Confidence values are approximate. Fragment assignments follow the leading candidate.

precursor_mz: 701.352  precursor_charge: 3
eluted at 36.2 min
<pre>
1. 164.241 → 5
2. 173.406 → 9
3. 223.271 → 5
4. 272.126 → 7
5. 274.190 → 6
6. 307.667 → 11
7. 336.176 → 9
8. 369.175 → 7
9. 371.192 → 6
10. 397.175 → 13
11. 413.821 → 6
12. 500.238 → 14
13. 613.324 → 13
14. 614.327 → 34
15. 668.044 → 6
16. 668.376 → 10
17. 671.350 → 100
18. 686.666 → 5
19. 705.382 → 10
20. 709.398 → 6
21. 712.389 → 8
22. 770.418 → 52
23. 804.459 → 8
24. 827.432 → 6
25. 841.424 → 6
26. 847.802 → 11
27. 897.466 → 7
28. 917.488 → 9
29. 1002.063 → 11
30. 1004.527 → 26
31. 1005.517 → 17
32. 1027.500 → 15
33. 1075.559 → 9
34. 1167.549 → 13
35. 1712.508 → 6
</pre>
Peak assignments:
mz,ion
274.190,y2
614.327,y5
307.667,y5²⁺
671.350,y6
336.176,y6²⁺
770.418,y7
917.488,y8
1004.527,y9
1075.559,y10
272.126,b3
371.192,b4
500.238,b5
613.324,b6
712.389,b7
841.424,b8
1027.500,b10
1167.549,b12-H2O
First choice: AAEVEIVEGEASFVGPNEVR
ID confidence: 99%
Alternatives: n/a
PTMs: none | Chemical formula: C91H144N24O33 | Matched intensity: 70% | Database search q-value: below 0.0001 | Protein's organism: Ferrimicrobium acidiphilum | Neutral mass: 2101.034 Da | Order not shown by the fragments: A1-E3, G9-E10, P16-E18, V19-R20

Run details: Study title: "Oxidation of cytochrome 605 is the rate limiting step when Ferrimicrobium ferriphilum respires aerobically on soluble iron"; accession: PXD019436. The sample originates from Ferrimicrobium acidiphilum DSM 19497. Sample conditions: strain: DSM 19497; material: cells. Cleaved with trypsin. Which instrument and fragmentation? Orbitrap Fusion and HCD.